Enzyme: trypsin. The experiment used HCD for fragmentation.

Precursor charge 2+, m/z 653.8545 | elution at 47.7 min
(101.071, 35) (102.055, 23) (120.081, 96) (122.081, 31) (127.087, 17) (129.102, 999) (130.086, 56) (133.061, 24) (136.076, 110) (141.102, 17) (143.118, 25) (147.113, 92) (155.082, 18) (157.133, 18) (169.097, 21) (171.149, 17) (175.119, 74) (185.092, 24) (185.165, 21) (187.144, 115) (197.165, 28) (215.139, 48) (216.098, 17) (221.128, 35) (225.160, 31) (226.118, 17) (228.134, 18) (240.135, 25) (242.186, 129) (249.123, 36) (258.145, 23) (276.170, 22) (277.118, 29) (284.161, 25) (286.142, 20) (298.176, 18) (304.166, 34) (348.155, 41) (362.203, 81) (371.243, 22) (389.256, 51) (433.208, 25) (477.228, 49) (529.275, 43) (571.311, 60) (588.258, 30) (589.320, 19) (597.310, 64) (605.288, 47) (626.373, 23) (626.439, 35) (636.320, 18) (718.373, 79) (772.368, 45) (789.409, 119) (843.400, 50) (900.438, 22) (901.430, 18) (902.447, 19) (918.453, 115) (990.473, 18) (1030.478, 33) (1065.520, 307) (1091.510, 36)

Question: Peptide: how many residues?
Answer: Length: 11 residues.

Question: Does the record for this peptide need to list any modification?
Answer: None to report.

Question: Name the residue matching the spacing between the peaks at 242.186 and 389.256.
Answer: Here the gap is 147.070, a match for phenylalanine (F) with its residue mass of 147.068.

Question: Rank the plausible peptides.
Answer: LKFEALQDSQK
Match probability: 99%
Next best: -

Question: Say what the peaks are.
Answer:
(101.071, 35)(imm(Q)) (102.055, 23)(imm(E)) (120.081, 96)(imm(F)) (122.081, 31)(unknown) (127.087, 17)(unknown) (129.102, 999)(y(1)-H2O) (130.086, 56)(y(1)-NH3) (133.061, 24)(unknown) (136.076, 110)(unknown) (141.102, 17)(unknown) (143.118, 25)(unknown) (147.113, 92)(y(1)) (155.082, 18)(unknown) (157.133, 18)(unknown) (169.097, 21)(unknown) (171.149, 17)(unknown) (175.119, 74)(unknown) (185.092, 24)(unknown) (185.165, 21)(unknown) (187.144, 115)(unknown) (197.165, 28)(unknown) (215.139, 48)(unknown) (216.098, 17)(unknown) (221.128, 35)(unknown) (225.160, 31)(b(2)-NH3) (226.118, 17)(unknown) (228.134, 18)(unknown) (240.135, 25)(unknown) (242.186, 129)(b(2)) (249.123, 36)(unknown) (258.145, 23)(y(2)-NH3) (276.170, 22)(unknown) (277.118, 29)(unknown) (284.161, 25)(unknown) (286.142, 20)(unknown) (298.176, 18)(unknown) (304.166, 34)(unknown) (348.155, 41)(internal-FEA) (362.203, 81)(y(3)) (371.243, 22)(b(3)-H2O) (389.256, 51)(b(3)) (433.208, 25)(unknown) (477.228, 49)(y(4)) (529.275, 43)(unknown) (571.311, 60)(unknown) (588.258, 30)(y(5)-NH3) (589.320, 19)(unknown) (597.310, 64)(y(10)^2) (605.288, 47)(y(5)) (626.373, 23)(unknown) (626.439, 35)(unknown) (636.320, 18)(unknown) (718.373, 79)(y(6)) (772.368, 45)(unknown) (789.409, 119)(y(7)) (843.400, 50)(unknown) (900.438, 22)(y(8)-H2O) (901.430, 18)(y(8)-NH3) (902.447, 19)(unknown) (918.453, 115)(y(8)) (990.473, 18)(unknown) (1030.478, 33)(unknown) (1065.520, 307)(y(9)) (1091.510, 36)(unknown)

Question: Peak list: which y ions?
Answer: y1, y3, y4, y5, y6, y7, y8, y9 and y10.

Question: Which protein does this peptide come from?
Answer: Ycf80 (ycf80, R9ZTZ5, Phaeocystis globosa), residues 349 to 359.

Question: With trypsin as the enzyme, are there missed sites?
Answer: 1, on the C-terminal side of K2.